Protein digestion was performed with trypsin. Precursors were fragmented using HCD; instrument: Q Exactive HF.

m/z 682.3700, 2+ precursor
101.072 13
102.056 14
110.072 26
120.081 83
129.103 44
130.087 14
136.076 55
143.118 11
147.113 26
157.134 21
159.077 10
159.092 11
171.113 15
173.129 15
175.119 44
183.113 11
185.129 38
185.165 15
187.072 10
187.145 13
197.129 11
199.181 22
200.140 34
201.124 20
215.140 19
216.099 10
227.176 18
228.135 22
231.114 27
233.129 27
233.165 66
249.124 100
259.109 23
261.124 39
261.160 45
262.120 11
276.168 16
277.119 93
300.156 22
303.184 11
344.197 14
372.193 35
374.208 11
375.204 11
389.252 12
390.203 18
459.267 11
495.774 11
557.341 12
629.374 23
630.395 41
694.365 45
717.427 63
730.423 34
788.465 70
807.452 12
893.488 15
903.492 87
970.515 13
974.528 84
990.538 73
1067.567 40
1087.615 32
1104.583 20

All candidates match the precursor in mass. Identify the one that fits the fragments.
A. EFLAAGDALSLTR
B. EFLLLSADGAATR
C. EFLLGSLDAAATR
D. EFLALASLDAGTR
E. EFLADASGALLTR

Answer: E

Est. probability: 99%
Peak labels: a1 = 102.056, imm F = 120.081, internal LA-CO = 157.134, internal AS = 159.077, y1 = 175.119, internal LA = 185.129, internal AD = 187.072, internal LT-CO = 187.145, internal LT-H2O = 197.129, internal LL-CO = 199.181, internal LT = 215.140, internal ASG = 216.099, internal LL = 227.176, internal FL-CO = 233.165, a2 = 249.124, b2-H2O = 259.109, internal FL = 261.160, y2 = 276.168, b2 = 277.119, internal LAD = 300.156, b3-H2O = 372.193, y3 = 389.252, b3 = 390.203, y6 = 630.395, y7 = 717.427, y8 = 788.465, y9 = 903.492, y10 = 974.528, y11 = 1087.615